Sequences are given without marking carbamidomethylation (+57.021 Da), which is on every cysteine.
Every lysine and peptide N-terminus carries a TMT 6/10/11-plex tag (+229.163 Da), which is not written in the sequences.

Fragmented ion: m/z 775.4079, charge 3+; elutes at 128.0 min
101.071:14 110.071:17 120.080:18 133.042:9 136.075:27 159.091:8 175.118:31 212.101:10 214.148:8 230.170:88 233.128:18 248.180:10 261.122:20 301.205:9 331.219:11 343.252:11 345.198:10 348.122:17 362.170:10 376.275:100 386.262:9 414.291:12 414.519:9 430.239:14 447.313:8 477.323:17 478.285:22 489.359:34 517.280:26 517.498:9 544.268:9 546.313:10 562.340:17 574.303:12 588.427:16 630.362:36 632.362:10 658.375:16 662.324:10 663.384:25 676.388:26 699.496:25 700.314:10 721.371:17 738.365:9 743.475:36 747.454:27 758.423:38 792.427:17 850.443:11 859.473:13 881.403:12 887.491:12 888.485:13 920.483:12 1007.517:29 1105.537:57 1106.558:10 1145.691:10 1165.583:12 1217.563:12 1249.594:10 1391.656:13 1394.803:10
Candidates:
#1 DTAIQTMDLVSQETGEK	confident
Formula: C92[13C]8H168N22[15N]2O36S; Calculated monoisotopic mass: 2323.1983 Da; Error: +1.5 ppm; Share of listed intensity explained: 41%; Cleavages seen: 12 of 16; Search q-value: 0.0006; From protein: non-specific serine/threonine protein kinase (SLK, A0ABI7VZE5); Species: Felis catus
Labelled peaks:
101.071 → imm. Q
230.170 → tag ion
345.198 → b1
348.122 → internal-TMD
376.275 → y1
517.280 → b3
562.340 → y3
630.362 → b4
663.384 → y4
758.423 → b5
792.427 → y5
859.473 → b6
920.483 → y6
1007.517 → y7
1105.537 → b8

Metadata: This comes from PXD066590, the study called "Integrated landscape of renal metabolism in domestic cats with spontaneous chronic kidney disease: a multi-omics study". The sample was obtained from Felis catus. Experimental condition: material: kidney cortex. Enzyme: trypsin. Source instrument: Orbitrap Fusion Lumos.